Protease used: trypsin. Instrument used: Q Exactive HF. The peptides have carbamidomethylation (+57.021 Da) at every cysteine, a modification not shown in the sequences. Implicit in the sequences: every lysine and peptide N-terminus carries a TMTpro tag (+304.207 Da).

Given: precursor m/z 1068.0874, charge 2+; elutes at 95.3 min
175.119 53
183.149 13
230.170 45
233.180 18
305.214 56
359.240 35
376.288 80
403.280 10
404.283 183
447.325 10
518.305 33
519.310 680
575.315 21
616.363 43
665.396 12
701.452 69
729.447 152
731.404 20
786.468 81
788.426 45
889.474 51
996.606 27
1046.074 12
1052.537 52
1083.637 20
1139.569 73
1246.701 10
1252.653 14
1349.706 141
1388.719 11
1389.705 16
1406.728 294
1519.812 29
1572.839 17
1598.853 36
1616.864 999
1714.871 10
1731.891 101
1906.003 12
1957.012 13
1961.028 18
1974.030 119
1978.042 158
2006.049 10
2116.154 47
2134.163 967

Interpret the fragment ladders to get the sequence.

The neutral mass is 2134.160 Da for the 2+ precursor at m/z 1068.0874.

y ions read from the C-terminal end; the starting point is water plus a proton (19.018):
y1 175.119: +156.101 = R
y3 359.240: +184.121 = a gap consistent with A + L/I
y5 575.315: +216.075 = a gap consistent with D + T, or E + S
y ion 731.404: +156.089 = a gap consistent with R, or G + V
y ion 788.426: +57.022 = G
y ion 889.474: +101.048 = T
y ion 1052.537: +163.063 = Y
y ion 1139.569: +87.032 = S
y ion 1252.653: +113.084 = L/I
y ion 1349.706: +97.053 = P
y ion 1406.728: +57.022 = G
y ion 1519.812: +113.084 = L/I
y ion 1616.864: +97.052 = P
y ion 1731.891: +115.027 = D
Final y -> MH+: 403.28 = V with the terminal +304.21

b fragments, read from the N-terminus, starting with one proton (1.007):
b1 404.283: +403.276 = V with the terminal +304.21
b2 519.310: +115.027 = D
b3 616.363: +97.053 = P
b4 729.447: +113.084 = L/I
b5 786.468: +57.021 = G
b7 996.606: +210.138 = a gap consistent with L/I + P
b8 1083.637: +87.031 = S
b9 1246.701: +163.064 = Y

Partial sequence: VDPLGPLSYTG[156.089 Da][216.075 Da][184.121 Da]R. Any L could be I.

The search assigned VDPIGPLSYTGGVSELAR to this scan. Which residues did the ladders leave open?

The gap of 156.089 is GV, calculated 156.090.
The gap of 216.075 is SE, calculated 216.075.
The gap of 184.121 is LA, calculated 184.121.
The whole peptide comes to 2134.159 Da, against 2134.160 measured.

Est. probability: 99%
Annotated peaks: y1 = 175.119, whole tag = 305.214, y3 = 359.240, a1 = 376.288, b1 = 404.283, b2 = 519.310, y5 = 575.315, b3 = 616.363, a4 = 701.452, b4 = 729.447, y7 = 731.404, b5 = 786.468, y8 = 788.426, y9 = 889.474, b7 = 996.606, y10 = 1052.537, b8 = 1083.637, y11 = 1139.569, b9 = 1246.701, y12 = 1252.653, y13 = 1349.706, y14-H2O = 1388.719, y14-NH3 = 1389.705, y14 = 1406.728, y15 = 1519.812, y16-H2O = 1598.853, y16 = 1616.864, y17-NH3 = 1714.871, y17 = 1731.891